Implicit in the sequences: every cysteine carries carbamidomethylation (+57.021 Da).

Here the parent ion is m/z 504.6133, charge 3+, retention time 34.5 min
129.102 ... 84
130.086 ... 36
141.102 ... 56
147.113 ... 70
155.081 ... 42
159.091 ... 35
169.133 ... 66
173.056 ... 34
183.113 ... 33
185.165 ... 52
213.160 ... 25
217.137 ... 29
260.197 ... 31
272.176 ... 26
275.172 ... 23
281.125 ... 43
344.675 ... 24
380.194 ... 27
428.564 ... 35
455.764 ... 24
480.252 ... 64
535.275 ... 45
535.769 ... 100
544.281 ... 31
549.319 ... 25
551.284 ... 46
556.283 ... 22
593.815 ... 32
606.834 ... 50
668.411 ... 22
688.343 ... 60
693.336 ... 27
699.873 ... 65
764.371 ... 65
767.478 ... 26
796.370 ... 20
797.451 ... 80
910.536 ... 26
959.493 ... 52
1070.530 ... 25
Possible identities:
#1 IWDTTQKEHLLK, probability 99%
Modifications: none
Formula: C69H110N18O20
Monoisotopic mass: 1510.8144 Da
Precursor mass error: +2.4 ppm
Share of listed intensity explained: 28%
Cleavages seen: 6 of 11
Protein's organism: Mus musculus
Precursor neutral mass: 1510.818 Da
Residues the ladder does not order: T4-Q6, K7-L10
Fragment annotation: 129.102 -> y1-H2O, 130.086 -> y1-NH3, 147.113 -> y1, 159.091 -> imm. W, 260.197 -> y2, 272.176 -> a2, 380.194 -> int. EHL, 549.319 -> y9++, 606.834 -> y10++, 699.873 -> y11++, 767.478 -> y6

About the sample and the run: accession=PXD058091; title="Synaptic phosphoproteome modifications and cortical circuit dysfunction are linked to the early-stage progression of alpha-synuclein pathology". This one is from Mus musculus. The sample: strain: C57; material: sensorimotor cortex homogenate; treatment: monomeric alpha-synuclein (control); time: 3 months post-injection; extract: phosphopeptide enrichment (PolyMAC). Digest: trypsin. The instrument in this experiment was Orbitrap Fusion Lumos; ions were fragmented by HCD.